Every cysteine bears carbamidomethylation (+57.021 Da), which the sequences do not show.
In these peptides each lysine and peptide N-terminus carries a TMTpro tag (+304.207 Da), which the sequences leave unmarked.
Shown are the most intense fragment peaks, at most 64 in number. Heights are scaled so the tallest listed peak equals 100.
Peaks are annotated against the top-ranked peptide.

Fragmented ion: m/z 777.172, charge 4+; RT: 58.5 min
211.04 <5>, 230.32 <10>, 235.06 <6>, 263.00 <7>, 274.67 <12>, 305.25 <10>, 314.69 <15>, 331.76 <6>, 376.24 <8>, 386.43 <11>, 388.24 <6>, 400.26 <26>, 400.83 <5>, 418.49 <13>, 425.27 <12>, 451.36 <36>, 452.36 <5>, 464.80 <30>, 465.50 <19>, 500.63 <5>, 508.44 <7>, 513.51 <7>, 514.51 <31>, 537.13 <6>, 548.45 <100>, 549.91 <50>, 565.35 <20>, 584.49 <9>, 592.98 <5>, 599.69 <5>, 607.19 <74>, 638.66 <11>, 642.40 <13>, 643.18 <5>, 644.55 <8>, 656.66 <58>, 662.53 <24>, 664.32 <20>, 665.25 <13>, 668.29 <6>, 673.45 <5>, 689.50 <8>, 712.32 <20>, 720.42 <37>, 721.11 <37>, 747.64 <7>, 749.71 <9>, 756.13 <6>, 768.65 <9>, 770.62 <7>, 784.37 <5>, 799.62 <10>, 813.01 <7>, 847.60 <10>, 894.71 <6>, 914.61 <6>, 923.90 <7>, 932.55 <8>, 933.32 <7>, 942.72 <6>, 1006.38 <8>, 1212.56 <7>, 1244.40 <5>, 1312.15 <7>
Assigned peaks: y1 +K (451.36) | y2 +P (548.45) | y5 +GQN (847.60) | b1 +L (418.49) | b2 +F (565.35) | b4 +PH (799.62) | b4++ (400.26) | b5++ +E (464.80) | b6++ +V (514.51) | b7++ +A (549.91) | b8++ +N (607.19) | b9++ +V (656.66) | b10++ +Q (720.42) | b14++ (932.55) | b15++ +M[Oxidation] (1006.38) | y3 or b3 (662.53) | y1 isotope (452.36)
Candidate: LFPHEVANVQPVLDM[Oxidation]FTGQNPK
Posterior probability: 0.99
Monoisotopic mass: 3104.6614 Da
Intensity explained: 56%
Bonds covered: 14 of 21
Protein match: Tubulin-specific chaperone D (Tbcd, Q8BYA0)
Protein positions: 121-142
Order not shown by the fragments: P3-H4, P11-D14, F16-T17, G18-N20

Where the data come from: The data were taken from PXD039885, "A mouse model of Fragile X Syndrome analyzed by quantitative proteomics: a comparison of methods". The specimen is from Mus musculus. Conditions of this sample: material: cerebellum; tmt mix: wild type and Fmr1 knockout. Proteolytic enzyme: trypsin. The mass spectrometer used was Orbitrap Eclipse, with HCD as the fragmentation method. MS2 resolution: low (0.5 m/z tolerance).